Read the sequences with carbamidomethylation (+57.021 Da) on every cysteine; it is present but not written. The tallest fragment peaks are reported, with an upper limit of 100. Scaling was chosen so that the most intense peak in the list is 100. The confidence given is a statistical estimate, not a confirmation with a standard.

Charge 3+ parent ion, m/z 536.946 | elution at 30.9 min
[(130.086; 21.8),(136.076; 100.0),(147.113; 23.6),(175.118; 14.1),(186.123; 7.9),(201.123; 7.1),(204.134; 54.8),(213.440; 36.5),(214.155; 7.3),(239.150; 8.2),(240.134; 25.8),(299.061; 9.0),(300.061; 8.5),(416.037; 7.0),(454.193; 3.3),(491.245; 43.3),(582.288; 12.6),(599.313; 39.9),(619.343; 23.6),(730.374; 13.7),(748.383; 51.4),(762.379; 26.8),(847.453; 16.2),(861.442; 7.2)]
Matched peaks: 147.113 is y1 +K; 204.134 is y2 +G; 491.245 is y5 +GTQ(+0.98); 619.343 is y6 +K; 748.383 is y7 +E; 847.453 is y8 +V; 599.313 is b5; 762.379 is b6 +Y; 861.442 is b7 +V; 130.086 is y1-NH3; 186.123 is y2-H2O; 730.374 is y7-H2O; 239.150 is b2-H2O; 240.134 is b2-NH3; 582.288 is b5-NH3; 136.076 is immonium Y
Assignment: KQINDYVEKGTQ(+0.98)GK
Confidence: very high, 98%
Calculated monoisotopic mass: 1607.8155 Da
Intensity explained: 84%
Bonds covered: 7 of 13
Measured neutral mass: 1607.816 Da
Stretches of unproven order: K1-D5, G10-Q12

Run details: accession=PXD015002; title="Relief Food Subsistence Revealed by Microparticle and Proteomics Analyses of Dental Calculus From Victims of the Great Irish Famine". Sample: Homo sapiens. Protein cleavage by trypsin. Spectra from Q Exactive.